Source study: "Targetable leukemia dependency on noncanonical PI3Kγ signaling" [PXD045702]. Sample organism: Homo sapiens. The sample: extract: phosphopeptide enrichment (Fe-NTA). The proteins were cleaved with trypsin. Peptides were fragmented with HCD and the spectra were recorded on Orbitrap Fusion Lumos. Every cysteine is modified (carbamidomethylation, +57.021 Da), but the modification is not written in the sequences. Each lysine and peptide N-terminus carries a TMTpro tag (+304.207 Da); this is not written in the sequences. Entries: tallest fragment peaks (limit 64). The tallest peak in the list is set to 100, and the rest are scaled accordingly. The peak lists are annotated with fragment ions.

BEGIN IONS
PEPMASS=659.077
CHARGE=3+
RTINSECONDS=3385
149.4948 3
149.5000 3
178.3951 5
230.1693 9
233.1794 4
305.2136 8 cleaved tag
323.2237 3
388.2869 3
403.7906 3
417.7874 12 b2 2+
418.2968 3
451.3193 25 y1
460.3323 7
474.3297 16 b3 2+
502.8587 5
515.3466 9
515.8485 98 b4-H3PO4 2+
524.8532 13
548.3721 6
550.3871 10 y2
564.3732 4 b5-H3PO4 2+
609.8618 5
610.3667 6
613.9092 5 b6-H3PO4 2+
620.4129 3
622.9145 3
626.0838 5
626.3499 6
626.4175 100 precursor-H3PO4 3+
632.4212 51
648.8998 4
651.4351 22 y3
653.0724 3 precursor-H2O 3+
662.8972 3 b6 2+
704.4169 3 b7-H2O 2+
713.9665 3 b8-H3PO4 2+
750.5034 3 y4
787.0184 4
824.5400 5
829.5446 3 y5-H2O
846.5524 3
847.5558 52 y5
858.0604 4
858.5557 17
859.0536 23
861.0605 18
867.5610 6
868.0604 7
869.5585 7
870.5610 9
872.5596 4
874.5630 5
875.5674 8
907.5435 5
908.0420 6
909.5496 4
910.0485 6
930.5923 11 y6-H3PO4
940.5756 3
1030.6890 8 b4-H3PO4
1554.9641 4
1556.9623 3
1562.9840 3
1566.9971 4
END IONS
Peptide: PKIT(ph)PVTVK (confidence 0.99)
Modified residues: phosphorylation on T4
Formula: C70[13C]21H159N14[15N]6O24P
From protein: Nucleolar and coiled-body phosphoprotein 1 (NOLC1, Q14978)
Position in protein: 185-193
Observed mass: 1974.209 Da